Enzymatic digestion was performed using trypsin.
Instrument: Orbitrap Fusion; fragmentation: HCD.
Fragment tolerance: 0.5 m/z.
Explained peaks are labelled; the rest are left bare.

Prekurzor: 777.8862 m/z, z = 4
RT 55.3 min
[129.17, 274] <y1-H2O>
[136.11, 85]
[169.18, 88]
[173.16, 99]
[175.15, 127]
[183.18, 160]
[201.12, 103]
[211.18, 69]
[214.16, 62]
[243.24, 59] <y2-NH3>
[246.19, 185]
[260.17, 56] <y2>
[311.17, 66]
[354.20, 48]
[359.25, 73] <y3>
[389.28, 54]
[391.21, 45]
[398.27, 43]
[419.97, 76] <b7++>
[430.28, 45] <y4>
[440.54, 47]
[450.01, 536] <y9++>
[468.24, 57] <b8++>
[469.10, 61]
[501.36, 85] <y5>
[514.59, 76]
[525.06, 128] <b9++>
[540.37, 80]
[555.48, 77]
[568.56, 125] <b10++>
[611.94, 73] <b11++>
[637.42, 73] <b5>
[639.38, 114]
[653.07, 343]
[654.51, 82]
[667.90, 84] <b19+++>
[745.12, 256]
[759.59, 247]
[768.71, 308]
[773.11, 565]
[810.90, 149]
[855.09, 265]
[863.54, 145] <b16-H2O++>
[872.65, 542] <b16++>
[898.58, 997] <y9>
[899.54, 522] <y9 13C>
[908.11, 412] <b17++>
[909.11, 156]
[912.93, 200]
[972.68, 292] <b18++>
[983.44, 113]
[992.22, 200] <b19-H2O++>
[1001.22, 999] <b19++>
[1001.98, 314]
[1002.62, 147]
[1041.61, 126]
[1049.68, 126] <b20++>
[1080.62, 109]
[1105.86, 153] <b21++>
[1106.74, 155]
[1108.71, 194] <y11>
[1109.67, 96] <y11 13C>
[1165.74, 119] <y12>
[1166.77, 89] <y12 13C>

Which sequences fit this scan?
{"HRTLENSPISSCDTSDAEGPLPVNSAAVLK": "firm"}

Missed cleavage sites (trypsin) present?
It contains 1, located after R2.

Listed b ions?
b5, b7, b8, b9, b10, b11, b16, b17, b18, b19, b20 and b21.

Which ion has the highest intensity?
m/z 1001.22 represents b19++, namely the first 19 residues (HRTLENSPISSCDTSDAEG), charge 2+.

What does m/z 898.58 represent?
The ion y9 gives the peak at m/z 898.58; it corresponds to the last 9 residues (PVNSAAVLK), charge 1+.